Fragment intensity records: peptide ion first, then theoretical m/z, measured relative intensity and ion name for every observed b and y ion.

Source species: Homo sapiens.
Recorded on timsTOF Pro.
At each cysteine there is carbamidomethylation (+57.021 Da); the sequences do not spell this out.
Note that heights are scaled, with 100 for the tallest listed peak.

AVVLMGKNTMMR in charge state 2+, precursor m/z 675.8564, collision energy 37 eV
-----
270.1812[78%] (b3)
383.2653[92%] (b4)
538.2476[66%] (y4)
652.2905[89%] (y5)
780.3855[100%] (y6)
813.4651[76%] (b8)
837.4070[65%] (y7)
914.5128[61%] (b9)
968.4474[41%] (y8)
1081.5315[61%] (y9)
1180.6000[43%] (y10)
-----

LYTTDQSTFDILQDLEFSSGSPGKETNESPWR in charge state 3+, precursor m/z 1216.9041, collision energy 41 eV
-----
479.2500[32%] (b4)
594.2770[64%] (b5)
650.8177[74%] (y11^2+)
722.3356[52%] (b6)
883.4106[69%] (y16^2+)
889.4163[32%] (y7)
947.9319[64%] (y17^2+)
1182.5587[100%] (y21^2+)
-----

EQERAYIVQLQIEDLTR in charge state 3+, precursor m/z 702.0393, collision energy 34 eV
-----
389.1799[81%] (b6^2+)
504.2776[50%] (y4)
558.3064[60%] (y9^2+)
615.8275[59%] (b10^2+)
633.3203[100%] (y5)
679.8568[60%] (b11^2+)
746.4043[55%] (y6)
777.3526[82%] (b6)
858.4336[47%] (b14^2+)
874.4629[54%] (y7)
890.4366[74%] (b7)
924.0047[8%] (y15^2+)
987.5469[71%] (y8)
989.5051[49%] (b8)
1117.5636[51%] (b9)
1230.6477[46%] (b10)
1358.7063[81%] (b11)
-----

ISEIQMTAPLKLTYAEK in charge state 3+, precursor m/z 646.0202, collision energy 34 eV
-----
426.7449[8%] (y7^2+)
531.8134[100%] (y9^2+)
611.3035[55%] (y5)
724.3876[62%] (y6)
803.9473[80%] (y14^2+)
852.4825[72%] (y7)
1062.6194[67%] (y9)
1234.7042[35%] (y11)
-----

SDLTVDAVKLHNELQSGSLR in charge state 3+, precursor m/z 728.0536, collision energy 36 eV
-----
316.1503[42%] (b3)
417.1980[100%] (b4)
519.2885[38%] (y5)
570.7914[62%] (y10^2+)
627.3335[38%] (y11^2+)
631.2933[32%] (b6)
647.3435[14%] (b12^2+)
647.3471[13%] (y6)
691.3810[41%] (y12^2+)
760.4312[55%] (y7)
776.4337[43%] (y14^2+)
832.4361[17%] (b15^2+)
833.9472[44%] (y15^2+)
883.4814[48%] (y16^2+)
889.4738[28%] (y8)
934.0052[49%] (y17^2+)
990.5472[47%] (y18^2+)
1003.5167[42%] (y9)
1140.5756[15%] (y10)
1253.6597[24%] (y11)
1381.7546[36%] (y12)
-----

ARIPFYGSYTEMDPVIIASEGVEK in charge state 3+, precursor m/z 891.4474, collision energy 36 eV
-----
276.1554[21%] (y2)
341.2296[88%] (b3)
375.2238[63%] (y3)
432.2453[70%] (y4)
561.2878[57%] (y5)
571.3268[61%] (y11^2+)
578.7929[39%] (b10^2+)
585.3508[47%] (b5)
628.8403[100%] (y12^2+)
643.3142[55%] (b11^2+)
648.3199[52%] (y6)
694.3605[76%] (y13^2+)
708.8345[45%] (b12^2+)
719.3570[74%] (y7)
748.4141[32%] (b6)
766.3480[72%] (b13^2+)
805.4355[39%] (b7)
814.8743[81%] (b14^2+)
832.4411[60%] (y8)
864.4085[66%] (b15^2+)
890.9373[63%] (y16^2+)
920.9506[51%] (b16^2+)
934.4533[31%] (y17^2+)
945.5251[63%] (y9)
977.4926[31%] (b17^2+)
1013.0112[54%] (b18^2+)
1044.5935[31%] (y10)
1055.5309[28%] (b9)
1056.5271[27%] (b19^2+)
1121.0485[37%] (b20^2+)
1141.6464[38%] (y11)
-----

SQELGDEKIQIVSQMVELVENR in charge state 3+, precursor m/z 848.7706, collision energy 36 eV
-----
345.1405[57%] (b3)
418.2045[37%] (y3)
458.2245[21%] (b4)
517.2729[49%] (y4)
559.2872[58%] (y9^2+)
564.7802[49%] (b10^2+)
621.3223[56%] (b11^2+)
630.3569[33%] (y5)
652.3373[47%] (y11^2+)
670.8564[42%] (b12^2+)
714.3724[41%] (b13^2+)
759.3995[100%] (y6)
778.4017[47%] (b14^2+)
843.9220[38%] (b15^2+)
858.4680[21%] (y7)
893.4562[47%] (b16^2+)
957.9775[35%] (b17^2+)
958.0195[33%] (y16^2+)
989.5084[11%] (y8)
1000.4946[27%] (b9)
1014.5195[37%] (b18^2+)
1044.0437[32%] (y18^2+)
1100.5857[30%] (y19^2+)
1117.5670[44%] (y9)
1128.5531[23%] (b10)
1165.1071[28%] (y20^2+)
1204.5990[5%] (y10)
1303.6675[44%] (y11)
-----

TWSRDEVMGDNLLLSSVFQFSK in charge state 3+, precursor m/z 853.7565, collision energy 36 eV
-----
288.1343[41%] (b2)
381.2133[11%] (y3)
503.2266[65%] (b8^2+)
509.2718[7%] (y4)
521.7820[28%] (y9^2+)
578.3240[29%] (y10^2+)
589.2508[29%] (b10^2+)
646.2722[100%] (b11^2+)
646.2944[28%] (b5)
656.3402[33%] (y5)
702.8143[71%] (b12^2+)
755.4086[27%] (y6)
759.3563[31%] (b13^2+)
775.3369[20%] (b6)
815.8983[29%] (b14^2+)
842.4407[28%] (y7)
843.4320[14%] (y15^2+)
874.4053[18%] (b7)
929.4727[26%] (y8)
1005.4459[25%] (b8)
1042.5568[27%] (y9)
1062.4673[16%] (b9)
1155.6409[18%] (y10)
1177.4943[15%] (b10)
1291.5372[16%] (b11)
1404.6212[19%] (b12)
-----

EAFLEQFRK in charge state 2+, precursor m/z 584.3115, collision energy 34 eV
-----
348.1554[69%] (b3)
450.2823[43%] (y3)
578.3409[67%] (y4)
707.3835[100%] (y5)
820.4676[42%] (y6)
967.5359[37%] (y7)
1038.5731[16%] (y8)
-----

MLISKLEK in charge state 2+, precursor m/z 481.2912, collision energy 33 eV
-----
245.1318[100%] (b2)
389.2395[57%] (y3)
517.3344[97%] (y4)
573.3429[9%] (b5)
604.3665[67%] (y5)
717.4505[70%] (y6)
830.5346[95%] (y7)
-----

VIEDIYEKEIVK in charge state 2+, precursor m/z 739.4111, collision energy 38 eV
-----
342.2024[76%] (b3)
457.2293[83%] (b4)
745.4454[63%] (y6)
862.4193[90%] (b7)
908.5088[100%] (y7)
1119.5569[28%] (b9)
1136.6198[69%] (y9)
1265.6624[23%] (y10)
1378.7465[66%] (y11)
-----

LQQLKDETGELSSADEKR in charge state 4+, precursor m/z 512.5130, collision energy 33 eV
-----
242.1499[28%] (b2)
303.2139[43%] (y2)
396.6960[37%] (y7^2+)
432.2565[29%] (y3)
547.2834[48%] (y4)
618.3206[55%] (y5)
705.3526[36%] (y6)
792.3846[100%] (y7)
839.4182[4%] (y15^2+)
855.4570[45%] (b7)
905.4687[30%] (y8)
1192.5804[18%] (y11)
-----

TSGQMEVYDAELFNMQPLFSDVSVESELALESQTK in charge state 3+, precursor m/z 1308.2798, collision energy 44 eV
-----
463.2511[31%] (y4)
592.2937[61%] (y5)
634.2501[66%] (b6)
705.3777[38%] (y6)
733.3185[74%] (b7)
776.4149[45%] (y7)
817.9096[63%] (y15^2+)
861.4256[90%] (y16^2+)
889.4989[48%] (y8)
896.3818[48%] (b8)
1040.0282[62%] (y19^2+)
1082.4459[48%] (b10)
1104.0575[88%] (y20^2+)
1234.6161[100%] (y11)
-----

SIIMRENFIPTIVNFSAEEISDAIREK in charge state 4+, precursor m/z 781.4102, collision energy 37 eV
-----
366.2060[46%] (y6^2+)
432.2565[51%] (y3)
466.2640[47%] (y8^2+)
595.3066[22%] (y10^2+)
601.3490[28%] (b5)
674.3412[35%] (y12^2+)
731.4046[38%] (y6)
804.8969[61%] (y14^2+)
818.4366[36%] (y7)
844.4346[23%] (b7)
854.4310[52%] (y15^2+)
910.9731[50%] (y16^2+)
931.5207[26%] (y8)
961.4969[38%] (y17^2+)
991.5030[56%] (b8)
1010.0233[44%] (y18^2+)
1060.5634[13%] (y9)
1104.5870[100%] (b9)
1189.6060[41%] (y10)
1260.6431[19%] (y11)
1494.7434[45%] (y13)
1608.7864[35%] (y14)
-----